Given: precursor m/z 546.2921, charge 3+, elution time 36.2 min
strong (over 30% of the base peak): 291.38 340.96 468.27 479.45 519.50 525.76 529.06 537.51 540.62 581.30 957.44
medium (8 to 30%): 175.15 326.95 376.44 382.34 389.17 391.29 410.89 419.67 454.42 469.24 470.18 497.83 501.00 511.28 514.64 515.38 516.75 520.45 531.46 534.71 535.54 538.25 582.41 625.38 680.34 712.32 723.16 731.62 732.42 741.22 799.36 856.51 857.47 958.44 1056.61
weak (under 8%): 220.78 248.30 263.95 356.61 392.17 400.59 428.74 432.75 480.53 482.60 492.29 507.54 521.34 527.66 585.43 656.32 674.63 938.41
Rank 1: (+229.16)-THIVTGSGEHVDR
Reliability: very high, 99%
Mods: a TMT 6/10/11-plex tag on the N-terminus
Monoisotopic mass: 1635.8532 Da
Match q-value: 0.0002
From protein: 1,4-alpha-glucan branching enzyme (PAPYR_4113, A0ABQ8UQU5)
Position in protein: 164-176
Species: Paratrimastix pyriformis
Peak identities: 175.15 [y1+], 263.95 [y4++], 291.38 [b3++], 340.96 [b4++], 356.61 [y6++], 389.17 [y3+], 391.29 [b5++ or y7-H2O++], 419.67 [b6++ or y8-H2O++], 428.74 [y8++], 454.42 [b7-H2O++], 468.27 [b2+], 469.24 [b2+ isotope], 479.45 [y9++], 529.06 [y10++], 540.62 [precursor-H2O+++], 581.30 [b3+], 582.41 [b3+ isotope], 585.43 [y11++], 674.63 [b11++], 680.34 [b4+], 712.32 [y6+], 723.16 [b12-H2O++], 799.36 [y7+], 856.51 [y8+], 957.44 [y9+], 958.44 [y9+ isotope], 1056.61 [y10+]

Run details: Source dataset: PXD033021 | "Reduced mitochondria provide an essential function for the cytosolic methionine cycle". This one is from Paratrimastix pyriformis. The sample: material: cells; tmt channels: differential centrifugation subcellular fractions (LOPIT). Enzyme used for proteolysis: trypsin. Measured on Orbitrap Fusion (CID). The fragment scans are low resolution (about ±0.5 m/z).